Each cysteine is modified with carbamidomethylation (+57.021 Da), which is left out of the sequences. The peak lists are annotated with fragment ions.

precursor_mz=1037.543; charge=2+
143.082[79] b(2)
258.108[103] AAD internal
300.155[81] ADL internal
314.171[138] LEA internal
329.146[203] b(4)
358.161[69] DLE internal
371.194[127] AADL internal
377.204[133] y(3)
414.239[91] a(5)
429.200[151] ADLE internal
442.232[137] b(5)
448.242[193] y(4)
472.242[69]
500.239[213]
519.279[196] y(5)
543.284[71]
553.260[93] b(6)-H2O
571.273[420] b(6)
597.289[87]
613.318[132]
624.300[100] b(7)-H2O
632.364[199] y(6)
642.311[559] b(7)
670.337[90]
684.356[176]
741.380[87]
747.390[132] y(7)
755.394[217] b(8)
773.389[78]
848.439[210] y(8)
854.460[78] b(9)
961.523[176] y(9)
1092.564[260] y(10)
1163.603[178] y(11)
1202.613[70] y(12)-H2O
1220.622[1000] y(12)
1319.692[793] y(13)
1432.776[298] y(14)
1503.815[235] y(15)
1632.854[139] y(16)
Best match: AAADLEAIVGAMLTDLAATEK (99%)
Modifications: none
Calculated mass: 2073.0664 Da
Share of listed intensity explained: 87%
Cleavages seen: 16 of 20
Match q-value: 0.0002
Source protein: Acyl-CoA dehydrogenase (mmgC10, A0ABY3Z2E0)
Protein's organism: Streptomyces rimosus

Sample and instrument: The origin of the sample is Streptomyces rimosus subsp. rimosus. The sample: material: cells. Digest: trypsin. Instrument for these spectra: Q Exactive HF. Fragments with a clear isotope pattern were recalculated as singly charged ions.